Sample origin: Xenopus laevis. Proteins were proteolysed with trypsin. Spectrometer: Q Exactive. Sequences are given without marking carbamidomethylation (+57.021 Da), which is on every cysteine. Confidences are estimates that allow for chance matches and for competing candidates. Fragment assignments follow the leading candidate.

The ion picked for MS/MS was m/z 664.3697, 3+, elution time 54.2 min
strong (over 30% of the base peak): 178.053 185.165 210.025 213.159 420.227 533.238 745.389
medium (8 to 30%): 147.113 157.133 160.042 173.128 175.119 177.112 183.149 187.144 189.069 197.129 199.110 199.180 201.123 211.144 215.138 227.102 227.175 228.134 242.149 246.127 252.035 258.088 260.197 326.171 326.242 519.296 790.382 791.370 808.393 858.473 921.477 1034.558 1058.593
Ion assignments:
| m/z | ion |
|---|---|
| 147.113 | y(1) +K |
| 260.197 | y(2) +L |
| 420.227 | y(3) +C |
| 519.296 | y(4) +V |
| 745.389 | y(6) +PE |
| 858.473 | y(7) +L |
| 1058.593 | y(9) +SL |
| 213.159 | b(2) +VL |
| 326.242 | b(3) +L |
| 185.165 | a(2) |
| 326.171 | internal-PEV |
Candidate: VLLLQNDHSLLPEVCLK - high, 99%
Modifications: only the fixed ones
Precursor error: -2.4 ppm
Explained intensity: 40%
Protein's organism: Xenopus laevis
Residues whose order the peaks leave open: V1-L2, L4-H8, S9-L10, P12-E13